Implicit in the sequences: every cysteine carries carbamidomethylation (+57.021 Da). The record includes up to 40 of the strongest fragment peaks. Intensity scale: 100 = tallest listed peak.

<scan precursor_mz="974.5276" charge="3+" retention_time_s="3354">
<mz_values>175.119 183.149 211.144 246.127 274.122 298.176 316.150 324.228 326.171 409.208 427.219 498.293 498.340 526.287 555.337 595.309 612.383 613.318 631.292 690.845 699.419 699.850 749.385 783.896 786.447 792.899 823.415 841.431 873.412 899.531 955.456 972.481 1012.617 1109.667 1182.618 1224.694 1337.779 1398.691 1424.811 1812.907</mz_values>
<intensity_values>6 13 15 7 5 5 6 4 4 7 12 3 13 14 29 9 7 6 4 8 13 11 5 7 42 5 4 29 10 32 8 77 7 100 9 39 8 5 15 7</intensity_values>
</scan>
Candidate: CLEDNKLVPISEVSLDPIISSNPLLR
Match probability: 99%
Elemental formula: C128H217N33O42S | Monoisotopic mass: 2920.5580 Da | Precursor error: +1.0 ppm | Precursor neutral mass: 2920.561 Da | Stretches of unproven order: C1-L2, E3-L7, P9-I10, S11-E12, P23-L25
Assigned peaks: 175.119 is y1; 498.340 is y4; 612.383 is y5; 699.419 is y6; 786.447 is y7; 899.531 is y8; 1012.617 is y9; 1109.667 is y10; 555.337 is y10^2; 1224.694 is y11; 1337.779 is y12; 1424.811 is y13; 274.122 is b2; 873.412 is b7; 972.481 is b8; 1182.618 is b10; 1398.691 is b12; 699.850 is b12^2; 749.385 is b13^2; 792.899 is b14^2; 1812.907 is b16; 498.293 is y9-NH3^2; 955.456 is b8-NH3; 690.845 is b12-H2O^2; 783.896 is b14-H2O^2; 246.127 is a2; 183.149 is PI-CO internal; 211.144 is PI internal; 298.176 is PIS internal; 316.150 is SEV internal; 324.228 is PII internal; 326.171 is LDP internal; 427.219 is PISE internal; 526.287 is PISEV internal; 613.318 is PISEVS internal

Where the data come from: Experimental condition: run type: standard. Fragmentation = HCD. The peptides are synthetic standards.